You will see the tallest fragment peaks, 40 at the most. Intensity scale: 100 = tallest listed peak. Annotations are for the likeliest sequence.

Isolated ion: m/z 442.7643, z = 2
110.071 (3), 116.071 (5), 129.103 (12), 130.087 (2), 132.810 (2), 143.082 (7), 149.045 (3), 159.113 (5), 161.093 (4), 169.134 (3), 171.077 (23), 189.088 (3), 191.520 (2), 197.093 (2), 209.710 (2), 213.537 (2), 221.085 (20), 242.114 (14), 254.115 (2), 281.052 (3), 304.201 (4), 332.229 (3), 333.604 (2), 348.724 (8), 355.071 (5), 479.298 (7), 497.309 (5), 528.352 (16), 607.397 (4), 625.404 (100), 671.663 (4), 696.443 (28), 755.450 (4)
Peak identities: {"y3 +GKK": 332.229, "y5 +PV": 528.352, "y6 +P": 625.404, "y7 +A": 696.443, "y7(2+)": 348.724, "b2 +ST": 189.088, "y1-H2O": 129.103, "y1-NH3": 130.087, "b2-H2O": 171.077, "b3-H2O": 242.114, "a2": 161.093, "PPVGK internal": 479.298}
Top hit: STAPPVGKK
Match probability: 99%
Modified residues: none
Chemical formula: C39H69N11O12
Theoretical neutral mass: 883.5127 Da
Mass error: +1.5 ppm
Intensity explained: 71%
Bonds covered: 4 of 8
From protein: GATOR1 complex protein DEPDC5 (DEPDC5, O75140)
Location: 1028-1036
Organism: Homo sapiens
Observed mass: 883.514 Da
Order not shown by the fragments: S1-T2, P5-V6, G7-K9

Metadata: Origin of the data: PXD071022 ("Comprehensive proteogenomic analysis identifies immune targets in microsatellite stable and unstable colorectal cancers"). The sample was taken from Homo sapiens. Sample details: material: primary tumor tissue (colon); clinical group: gastrointestinal stromal tumor; extract: HLA class I peptides (W6/32 immunoprecipitation). The peptides were not produced by a protease digestion step. The mass spectrometer used for acquisition was Orbitrap Ascend.